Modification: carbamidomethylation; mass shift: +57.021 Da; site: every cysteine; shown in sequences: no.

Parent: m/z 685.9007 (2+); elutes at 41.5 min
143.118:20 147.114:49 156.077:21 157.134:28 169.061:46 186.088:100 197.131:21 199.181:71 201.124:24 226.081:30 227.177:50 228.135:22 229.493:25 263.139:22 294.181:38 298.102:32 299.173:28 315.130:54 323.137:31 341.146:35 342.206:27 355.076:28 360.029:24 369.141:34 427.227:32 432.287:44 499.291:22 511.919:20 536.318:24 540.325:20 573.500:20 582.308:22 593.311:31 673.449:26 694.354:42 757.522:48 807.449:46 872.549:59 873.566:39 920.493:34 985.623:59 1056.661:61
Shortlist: {"ANEALDLLVTAIK": "99%"}
PTMs: none
Elemental formula: C61H107N15O20
Error: +3.8 ppm
Bond coverage: 7 of 12
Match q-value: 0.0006
Neutral mass: 1369.787 Da
Termini: one end was not made by the enzyme
Order not fixed by the main ion series: A1-N2, L7-V9, T10-I12
Marked peaks: y1 at 147.114, y4 at 432.287, y7 at 757.522, y8 at 872.549, y9 at 985.623, y10 at 1056.661, b2 at 186.088, b3 at 315.130, b2-NH3 at 169.061, b3-NH3 at 298.102, b4-NH3 at 369.141, int(LDL) at 342.206

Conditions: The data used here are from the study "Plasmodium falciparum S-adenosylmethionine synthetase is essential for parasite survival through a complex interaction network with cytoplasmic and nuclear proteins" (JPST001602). Sample conditions: organism: Plasmodium falciparum; strain: NF54; extract: streptavidin pull-down of biotinylated proteins; method: nanoLC-MS/MS Orbitrap Exploris 480 DDA positive mode. Enzymatic digestion was performed using trypsin. Spectra were acquired by HCD fragmentation.